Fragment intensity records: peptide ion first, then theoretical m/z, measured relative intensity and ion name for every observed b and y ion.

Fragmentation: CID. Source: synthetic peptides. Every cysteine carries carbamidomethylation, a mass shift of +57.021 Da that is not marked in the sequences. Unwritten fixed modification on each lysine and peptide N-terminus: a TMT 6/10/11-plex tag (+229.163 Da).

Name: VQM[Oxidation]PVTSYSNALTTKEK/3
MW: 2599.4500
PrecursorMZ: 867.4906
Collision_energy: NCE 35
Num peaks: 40
329.239 32 b1+
376.276 54 y1+
431.792 20 y3++
457.297 46 b2+
482.316 12 y4++
505.318 44 y2+
532.839 30 y5++
589.381 34 y6++
604.333 42 b3+
624.900 22 y7++
681.922 22 y8++
701.385 6 b4+
725.438 24 y9++
800.454 28 b5+
806.969 22 y10++
850.485 38 y11++
862.576 6 y3+
901.501 66 b6+
950.543 8 y13++
963.624 48 y4+
988.534 20 b7+
999.070 100 y14++
1048.577 36 b15++
1064.672 76 y5+
1072.587 18 y15++
1113.098 70 b16++
1136.617 58 y16++
1151.597 6 b8+
1177.756 48 y6+
1238.629 10 b9+
1248.793 6 y7+
1352.672 4 b10+
1362.836 4 y8+
1423.709 6 b11+
1449.868 10 y9+
1536.793 4 b12+
1612.931 4 y10+
1637.841 6 b13+
1699.963 2 y11+
1801.011 2 y12+

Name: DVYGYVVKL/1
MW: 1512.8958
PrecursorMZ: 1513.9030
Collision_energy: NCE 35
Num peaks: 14
444.266 2 b2+
489.360 9 y2+
588.428 13 y3+
607.329 7 b3+
664.350 14 b4+
687.497 9 y4+
827.414 40 b5+
850.560 5 y5+
907.581 15 y6+
926.482 47 b6+
1025.551 44 b7+
1070.645 14 y7+
1169.713 59 y8+
1382.808 100 b8+

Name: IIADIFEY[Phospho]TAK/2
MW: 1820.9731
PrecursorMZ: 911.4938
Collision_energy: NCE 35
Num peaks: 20
343.254 23 b1+
376.276 15 y1+
447.313 8 y2+
456.338 22 b2+
527.375 16 b3+
548.361 9 y3+
642.402 100 b4+
755.486 41 b5+
791.390 19 y4+
902.555 22 b6+
920.433 2 y5+
1031.597 19 b7+
1067.501 51 y6+
1180.585 61 y7+
1274.627 7 b8+
1295.612 20 y8+
1366.649 25 y9+
1375.675 4 b9+
1446.712 4 b10+
1479.733 22 y10+

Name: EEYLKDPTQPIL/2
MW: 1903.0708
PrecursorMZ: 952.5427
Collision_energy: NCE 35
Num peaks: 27
342.239 3 y3+
359.213 1 b1+
470.297 2 y4+
488.255 4 b2+
571.345 3 y5+
618.847 73 b6++
627.387 1 y9++
651.319 7 b3+
667.374 3 b7++
668.398 10 y6+
708.919 9 y10++
717.898 10 b8++
764.403 7 b4+
773.440 19 y11++
781.927 78 b9++
783.425 15 y7+
830.453 24 b10++
886.995 100 b11++
1121.661 5 b5+
1140.683 3 y8+
1236.688 42 b6+
1253.767 1 y9+
1333.740 2 b7+
1416.830 2 y10+
1434.788 3 b8+
1545.873 1 y11+
1562.847 6 b9+

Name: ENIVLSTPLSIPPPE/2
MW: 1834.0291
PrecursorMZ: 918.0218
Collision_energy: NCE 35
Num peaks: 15
342.166 8 y3+
439.219 77 y4+
552.303 1 y5+
685.408 1 b4+
752.419 1 y7+
798.492 3 b5+
849.472 5 y8+
885.524 10 b6+
950.519 3 y9+
986.572 5 b7+
1037.551 2 y10+
1150.635 1 y11+
1196.709 2 b9+
1283.741 1 b10+
1396.825 100 b11+

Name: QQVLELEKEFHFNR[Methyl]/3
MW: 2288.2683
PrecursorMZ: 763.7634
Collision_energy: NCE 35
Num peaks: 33
303.178 5 y2+
358.229 30 b1+
367.690 1 y5++
432.212 2 y6++
450.246 10 y3+
486.287 29 b2+
585.356 34 b3+
587.305 24 y4+
610.841 58 y7++
675.362 13 y8++
698.440 27 b4+
713.937 59 b8++
731.904 100 y9++
734.373 56 y5+
778.458 89 b9++
796.425 16 y10++
827.482 58 b5+
851.993 78 b10++
852.967 49 y11++
863.416 14 y6+
902.501 37 y12++
920.522 56 b11++
940.567 16 b6+
966.531 45 y13++
994.056 31 b12++
1051.078 84 b13++
1069.609 69 b7+
1220.674 5 y7+
1349.716 3 y8+
1462.800 2 y9+
1555.910 2 b9+
1702.978 2 b10+
1704.927 2 y11+

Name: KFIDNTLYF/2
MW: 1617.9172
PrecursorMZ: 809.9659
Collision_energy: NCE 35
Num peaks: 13
329.150 3 y2+
481.807 30 b4++
538.829 9 b5++
587.428 3 b1+
589.353 49 b6++
645.895 100 b7++
727.426 64 b8++
734.497 1 b2+
847.581 2 b3+
962.608 7 b4+
1076.651 2 b5+
1177.698 3 b6+
1290.782 6 b7+